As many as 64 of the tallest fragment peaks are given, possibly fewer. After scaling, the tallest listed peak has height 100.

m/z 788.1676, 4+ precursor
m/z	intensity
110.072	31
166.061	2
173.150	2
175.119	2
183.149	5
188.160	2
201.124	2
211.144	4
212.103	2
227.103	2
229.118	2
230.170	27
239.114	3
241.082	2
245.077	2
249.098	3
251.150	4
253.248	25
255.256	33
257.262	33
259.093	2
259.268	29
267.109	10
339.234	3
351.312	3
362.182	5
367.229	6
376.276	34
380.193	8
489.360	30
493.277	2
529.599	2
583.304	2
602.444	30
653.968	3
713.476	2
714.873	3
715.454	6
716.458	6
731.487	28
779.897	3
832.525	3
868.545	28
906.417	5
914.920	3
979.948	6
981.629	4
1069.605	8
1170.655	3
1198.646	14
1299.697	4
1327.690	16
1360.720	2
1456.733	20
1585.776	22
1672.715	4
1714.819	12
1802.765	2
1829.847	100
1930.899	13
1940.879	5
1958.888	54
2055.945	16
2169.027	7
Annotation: y1 +K(tmt) (376.276); y2 +I (489.360); y3 +I (602.444); y4 +E (731.487); y5 +H (868.545); y6 +I (981.629); b1 +(tmt)-H (367.229); b3 +SE (583.304); b5 +K(tmt)E (1069.605); b6 +E (1198.646); b7 +E (1327.690); b8 +E (1456.733); b9 +E (1585.776); b10 +E (1714.819); b11 +D (1829.847); b12 +E (1958.888); b12++ (979.948); b13 +P (2055.945); b14 +L (2169.027); y4-H2O (713.476); b11-H2O++ (906.417); b12-H2O (1940.879); a1 (339.234); a6 (1170.655); a7 (1299.697); a12 (1930.899); int(PL-CO) (183.149); int(PL) (211.144); int(EP) (227.103); int(HE-CO) (239.114); int(EE-H2O) (241.082); int(ED) (245.077); int(HE-H2O) (249.098); int(IH) (251.150); int(EE) (259.093); int(HE) (267.109); int(IHE-H2O) (362.182); int(IHE) (380.193); int(LIHE) (493.277); imm(H) (110.072); tag ion (230.170)
Candidate: (tmt)-HSEK(tmt)EEEEEEDEPLIHEIIK(tmt) 0.99
Molecular formula: C129[13C]12H224N29[15N]3O48
Error: +0.9 ppm
Explained intensity: 77%

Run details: The analysed material came from Lathyrus oleraceus subsp. oleraceus. The sample: material: seed protein isolate. Enzyme: trypsin. Tandem mass spectra were obtained on Q Exactive.